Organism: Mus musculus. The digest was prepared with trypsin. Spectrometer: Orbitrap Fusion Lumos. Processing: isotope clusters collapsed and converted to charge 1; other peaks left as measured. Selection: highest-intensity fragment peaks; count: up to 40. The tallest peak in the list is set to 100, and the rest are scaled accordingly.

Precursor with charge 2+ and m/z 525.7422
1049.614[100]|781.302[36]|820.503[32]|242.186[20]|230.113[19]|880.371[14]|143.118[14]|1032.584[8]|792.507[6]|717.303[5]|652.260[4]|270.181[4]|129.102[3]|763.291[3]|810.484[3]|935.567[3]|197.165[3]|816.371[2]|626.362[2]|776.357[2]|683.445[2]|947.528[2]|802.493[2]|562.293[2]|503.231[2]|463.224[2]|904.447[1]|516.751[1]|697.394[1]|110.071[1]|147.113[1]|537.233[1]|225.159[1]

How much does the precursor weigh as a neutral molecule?
It comes to 1049.470 Da, via (m/z − 1.00728) × 2.

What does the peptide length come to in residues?
Residue count: 8.

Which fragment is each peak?
147.113: y1 +K | 537.233: y4 +M(ox)EN | 652.260: y5 +D | 781.302: y6 +E | 880.371: y7 +V | 270.181: b2 +(cam)-LV | 129.102: y1-H2O | 717.303: y6-CH4SO | 763.291: y6-H2O | 816.371: y7-CH4SO | 143.118: a1 | 242.186: a2

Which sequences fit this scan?
(cam)-LVEDM(ox)ENK, strong, 85%; alternatively another sequence or form, very weak, 15%

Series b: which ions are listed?
b2.

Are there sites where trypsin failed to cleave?
Count: 0.

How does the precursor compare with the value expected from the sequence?
Theoretical m/z 525.7422; mass error -0.1 ppm.

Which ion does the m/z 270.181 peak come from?
The peak at m/z 270.181 is the ion b2, which here means the first 2 residues (LV), charge 1+.